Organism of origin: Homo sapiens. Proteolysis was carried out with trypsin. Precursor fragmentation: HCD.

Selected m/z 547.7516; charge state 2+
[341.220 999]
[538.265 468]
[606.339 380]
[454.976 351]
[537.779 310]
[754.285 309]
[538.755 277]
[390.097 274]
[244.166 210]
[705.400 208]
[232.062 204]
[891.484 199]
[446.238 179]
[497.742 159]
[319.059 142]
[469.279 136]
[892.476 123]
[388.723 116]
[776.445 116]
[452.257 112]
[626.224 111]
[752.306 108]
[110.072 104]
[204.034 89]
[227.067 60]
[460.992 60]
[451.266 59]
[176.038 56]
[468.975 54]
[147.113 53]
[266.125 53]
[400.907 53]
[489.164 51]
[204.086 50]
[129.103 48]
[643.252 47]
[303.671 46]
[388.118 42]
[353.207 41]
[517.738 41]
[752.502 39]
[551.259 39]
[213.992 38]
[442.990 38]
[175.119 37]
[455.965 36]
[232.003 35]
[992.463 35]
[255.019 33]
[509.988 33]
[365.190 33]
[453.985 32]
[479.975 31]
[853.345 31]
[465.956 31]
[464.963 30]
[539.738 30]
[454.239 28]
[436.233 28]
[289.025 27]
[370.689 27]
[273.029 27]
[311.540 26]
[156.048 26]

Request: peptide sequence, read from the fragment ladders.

Precursor neutral mass is 1093.489 Da (m/z 547.7516, charge state 2+).

y-ion series, C-terminus onward, starting at 19.018 (water plus a proton):
y1 147.113: +128.095 = K
y2 244.166: +97.053 = P
y3 341.220: +97.054 = P
y4 469.279: +128.059 = Q
y5 606.339: +137.060 = H
y6 705.400: +99.061 = V
y7 776.445: +71.045 = A
y8 891.484: +115.039 = D
Subtract the last y ion from the whole peptide (MH+): 203.01 = C(+57.02) with the terminal +43.01

The b ions, taken from the N-terminus, build up from a proton (1.007):
b 626.224: +625.217 = an open gap
b 754.285: +128.061 = Q
Final b -> MH+ less water: 322.20 = an open gap

The assignment is (+43.01)-C(+57.02)DAVHQPPK, and calculation gives its mass as 1093.497 Da.

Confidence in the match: probable
Fragment assignments: 147.113 [y1], 244.166 [y2], 341.220 [y3], 469.279 [y4], 606.339 [y5], 303.671 [y5++], 705.400 [y6], 353.207 [y6++], 776.445 [y7], 388.723 [y7++], 891.484 [y8], 446.238 [y8++], 626.224 [b5], 754.285 [b6], 129.103 [y1-H2O], 451.266 [y4-H2O], 452.257 [y4-NH3], 538.755 [p-H2O++], 266.125 [int HQ], 365.190 [int VHQ], 436.233 [int AVHQ], 110.072 [Imm-H]